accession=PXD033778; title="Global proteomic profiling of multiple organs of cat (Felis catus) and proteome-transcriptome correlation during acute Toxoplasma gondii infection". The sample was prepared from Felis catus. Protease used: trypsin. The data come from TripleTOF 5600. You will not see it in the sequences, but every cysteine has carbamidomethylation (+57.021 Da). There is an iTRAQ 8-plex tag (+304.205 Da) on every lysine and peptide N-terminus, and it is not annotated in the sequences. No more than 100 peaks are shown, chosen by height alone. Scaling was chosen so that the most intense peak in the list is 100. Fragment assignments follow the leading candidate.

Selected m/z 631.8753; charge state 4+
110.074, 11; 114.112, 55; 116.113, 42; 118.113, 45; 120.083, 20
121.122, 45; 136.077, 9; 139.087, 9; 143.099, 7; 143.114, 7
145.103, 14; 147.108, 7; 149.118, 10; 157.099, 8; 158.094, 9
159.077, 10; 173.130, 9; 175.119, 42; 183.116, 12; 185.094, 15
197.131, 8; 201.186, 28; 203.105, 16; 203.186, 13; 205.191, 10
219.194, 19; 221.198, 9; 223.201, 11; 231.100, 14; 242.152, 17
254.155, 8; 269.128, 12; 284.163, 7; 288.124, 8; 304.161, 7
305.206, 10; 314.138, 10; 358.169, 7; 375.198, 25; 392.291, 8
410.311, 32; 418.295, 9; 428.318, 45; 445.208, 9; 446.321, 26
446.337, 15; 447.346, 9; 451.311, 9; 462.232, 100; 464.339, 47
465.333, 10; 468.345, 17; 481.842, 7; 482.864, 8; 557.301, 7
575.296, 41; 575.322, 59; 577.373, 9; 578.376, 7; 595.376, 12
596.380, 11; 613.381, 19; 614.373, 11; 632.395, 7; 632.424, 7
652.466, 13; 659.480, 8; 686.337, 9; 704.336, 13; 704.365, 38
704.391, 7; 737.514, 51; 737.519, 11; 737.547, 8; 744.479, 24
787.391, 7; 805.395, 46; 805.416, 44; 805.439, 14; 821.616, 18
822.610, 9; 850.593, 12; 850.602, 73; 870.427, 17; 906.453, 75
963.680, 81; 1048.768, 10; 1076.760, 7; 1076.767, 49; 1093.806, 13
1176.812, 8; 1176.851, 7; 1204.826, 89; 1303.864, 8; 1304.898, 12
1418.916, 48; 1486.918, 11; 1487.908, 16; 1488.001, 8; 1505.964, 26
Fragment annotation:
* 114.112 = reporter ion
* 116.113 = reporter ion
* 118.113 = reporter ion
* 121.122 = reporter ion
* 158.094 = y1-NH3
* 159.077 = int SA
* 175.119 = y1
* 231.100 = int TE
* 242.152 = int LQ
* 304.161 = y2
* 358.169 = y3-NH3
* 375.198 = y3
* 445.208 = y4-NH3
* 462.232 = y4
* 557.301 = y5-H2O
* 575.322 = y5
* 686.337 = y6-H2O
* 704.365 = y6
* 737.514 = b1
* 744.479 = b8-H2O++
* 787.391 = y7-H2O
* 805.395 = y7
* 822.610 = a2
* 850.593 = b2
* 906.453 = y8
* 963.680 = b3
* 1048.768 = a4
* 1076.767 = b4
* 1204.826 = b5
* 1418.916 = b7
* 1505.964 = b8
Best candidate: KLLLQVDSLTTELSAER (confidence 99%)
Mods: only the fixed ones | Formula: C97[13C]14H194N28[15N]2O35 | Theoretical neutral mass: 2523.4733 Da | Precursor error: -0.5 ppm | Intensity explained: 52% | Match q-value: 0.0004 | Taxon: Felis catus | Precursor neutral mass: 2523.472 Da | Stretches of unproven order: V6-D7